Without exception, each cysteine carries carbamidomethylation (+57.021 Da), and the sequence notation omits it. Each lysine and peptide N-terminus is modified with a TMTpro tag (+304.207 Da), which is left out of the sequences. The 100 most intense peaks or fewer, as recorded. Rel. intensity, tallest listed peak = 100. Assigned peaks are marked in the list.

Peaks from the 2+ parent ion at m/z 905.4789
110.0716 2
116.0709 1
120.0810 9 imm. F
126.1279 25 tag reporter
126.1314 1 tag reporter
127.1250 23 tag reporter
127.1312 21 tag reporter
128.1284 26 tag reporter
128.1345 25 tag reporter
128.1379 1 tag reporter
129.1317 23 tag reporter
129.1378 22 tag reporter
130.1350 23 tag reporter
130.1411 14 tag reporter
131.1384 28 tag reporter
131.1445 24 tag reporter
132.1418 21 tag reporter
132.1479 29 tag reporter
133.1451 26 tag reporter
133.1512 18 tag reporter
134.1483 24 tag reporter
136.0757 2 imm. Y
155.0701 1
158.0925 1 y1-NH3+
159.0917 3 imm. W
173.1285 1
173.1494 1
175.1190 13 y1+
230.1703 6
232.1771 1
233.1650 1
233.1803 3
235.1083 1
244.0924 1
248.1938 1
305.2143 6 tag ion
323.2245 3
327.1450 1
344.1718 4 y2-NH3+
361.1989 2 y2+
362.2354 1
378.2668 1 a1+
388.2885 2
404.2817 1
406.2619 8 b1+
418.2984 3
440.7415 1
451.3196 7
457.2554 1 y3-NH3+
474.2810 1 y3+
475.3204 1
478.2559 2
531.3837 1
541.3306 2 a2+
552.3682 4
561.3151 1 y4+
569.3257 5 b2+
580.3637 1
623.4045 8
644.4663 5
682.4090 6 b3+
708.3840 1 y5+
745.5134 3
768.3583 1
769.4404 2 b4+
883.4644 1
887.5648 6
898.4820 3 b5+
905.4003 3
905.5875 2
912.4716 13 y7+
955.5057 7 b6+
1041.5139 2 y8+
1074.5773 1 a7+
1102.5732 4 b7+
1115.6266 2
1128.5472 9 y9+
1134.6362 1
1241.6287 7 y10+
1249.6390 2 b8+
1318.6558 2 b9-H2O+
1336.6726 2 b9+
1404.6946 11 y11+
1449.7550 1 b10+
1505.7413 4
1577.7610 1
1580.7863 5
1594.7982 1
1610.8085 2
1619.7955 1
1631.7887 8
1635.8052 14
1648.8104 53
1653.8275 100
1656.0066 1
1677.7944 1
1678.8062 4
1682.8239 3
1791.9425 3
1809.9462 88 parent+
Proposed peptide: TYLSEGFFSLWR - 99%
Bonds covered: 11 of 11; Protein: Mitochondrial coenzyme A transporter SLC25A42 (SLC25A42, A0A9F5IGT3); Protein positions: 84-95; Neutral mass: 1808.943 Da; Order not shown by the fragments: none

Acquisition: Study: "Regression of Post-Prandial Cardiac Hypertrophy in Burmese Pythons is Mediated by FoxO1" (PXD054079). The sample material stems from Python bivittatus. Experimental condition: material: heart ventricle tissue; mixed: pooled feeding timepoints (TMT multiplex). Protease used: trypsin. The instrument used was Q Exactive HF-X. Note that fragments of known charge are reported as if singly charged.